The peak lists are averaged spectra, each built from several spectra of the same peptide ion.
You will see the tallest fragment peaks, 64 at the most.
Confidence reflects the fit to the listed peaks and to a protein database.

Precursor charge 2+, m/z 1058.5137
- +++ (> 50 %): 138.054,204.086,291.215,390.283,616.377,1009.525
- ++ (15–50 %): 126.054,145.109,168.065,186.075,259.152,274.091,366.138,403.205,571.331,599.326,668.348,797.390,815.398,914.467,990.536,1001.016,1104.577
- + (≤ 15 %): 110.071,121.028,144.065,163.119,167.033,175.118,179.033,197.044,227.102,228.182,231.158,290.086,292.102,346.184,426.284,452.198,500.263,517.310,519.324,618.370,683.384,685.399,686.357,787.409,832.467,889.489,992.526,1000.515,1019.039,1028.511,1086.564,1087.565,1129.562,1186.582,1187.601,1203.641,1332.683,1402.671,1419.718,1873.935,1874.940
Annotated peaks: 145.11 is intact tag; 227.10 is int. PE; 231.16 is a1; 259.15 is b1; 291.22 is y1; 346.18 is b2; 390.28 is y2; 403.21 is b3; 500.26 is b4; 519.32 is y3; 571.33 is a5; 599.33 is b5; 616.38 is y4; 668.35 is b6-18; 685.40 is y5-98; 686.36 is b6; 787.41 is a7; 797.39 is b7-18; 815.40 is b7; 832.47 is y6-98; 889.49 is y7-98; 914.47 is b8; 990.54 is y8-98; 1000.52 is a9; 1009.53 is precursor-98^2; 1028.51 is b9; 1104.58 is y9-98; 1129.56 is b10; 1186.58 is b11; 1187.60 is b11 isotope; 1203.64 is y10-98; 1332.68 is y11-98; 1402.67 is b13-98; 1419.72 is y12-98
Sequence: [iTRAQ4plex]-NSGPVSEVNTGFS[Phospho]PEVK[iTRAQ4plex] - 0.99
Mods: an iTRAQ 4-plex tag on the N-terminus, phosphorylation on S13 and an iTRAQ 4-plex tag on K17; Explained intensity: 61%; Protein match: Serine/arginine repetitive matrix protein 2 (Srrm2, Q8BTI8); Protein positions: 1293-1309; Organism: Mus musculus; Residues the ladder does not order: F12-S13

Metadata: The sample comes from Mus musculus. The technique used to fragment the peptides was HCD.